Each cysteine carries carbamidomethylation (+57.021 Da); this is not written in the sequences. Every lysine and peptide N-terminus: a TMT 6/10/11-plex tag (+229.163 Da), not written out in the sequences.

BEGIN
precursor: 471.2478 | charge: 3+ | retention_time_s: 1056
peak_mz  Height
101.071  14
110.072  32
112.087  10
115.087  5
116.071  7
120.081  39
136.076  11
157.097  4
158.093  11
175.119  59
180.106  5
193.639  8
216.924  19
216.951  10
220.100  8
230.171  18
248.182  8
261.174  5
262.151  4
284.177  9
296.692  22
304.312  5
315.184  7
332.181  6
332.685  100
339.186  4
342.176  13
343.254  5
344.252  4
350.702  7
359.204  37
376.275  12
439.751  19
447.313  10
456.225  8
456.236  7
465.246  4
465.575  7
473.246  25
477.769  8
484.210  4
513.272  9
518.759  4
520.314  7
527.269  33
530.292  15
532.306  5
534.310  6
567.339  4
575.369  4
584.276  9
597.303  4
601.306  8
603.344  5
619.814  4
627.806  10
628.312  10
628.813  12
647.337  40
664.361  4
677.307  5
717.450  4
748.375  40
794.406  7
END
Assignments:
- 175.12: y1
- 262.15: y2
- 359.20: y3
- 180.11: y3 2+
- 473.25: y4
- 601.31: y5
- 748.38: y6
- 193.64: b1 2+
- 664.36: b3
- 332.69: b3 2+
- 527.27: b6 2+
- 158.09: y1-NH3
- 342.18: y3-NH3
- 456.23: y4-NH3
- 584.28: y5-NH3
- 532.31: b2-NH3
- 647.34: b3-NH3
- 794.41: b4-NH3
- 518.76: b6-NH3 2+
- 465.25: p-H2O 3+
- 465.58: p-NH3 3+
- 101.07: Imm-Q
- 112.09: Imm-R-NH3
- 120.08: Imm-F
- 136.08: Imm-Y
- 230.17: tag ion
Candidate peptides:
* RYDFQNPSR [0.99]
Error: +0.6 ppm | Share of listed intensity explained: 61% | Bond coverage: 7 of 8 | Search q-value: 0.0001

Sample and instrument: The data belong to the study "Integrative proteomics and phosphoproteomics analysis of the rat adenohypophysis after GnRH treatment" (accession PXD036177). organism=Rattus norvegicus. The sample: material: adenohypophysis; multiplexed conditions: negative control and GnRH (gonadorelin) treated. Protease: trypsin. These are HCD spectra acquired on Q Exactive HF.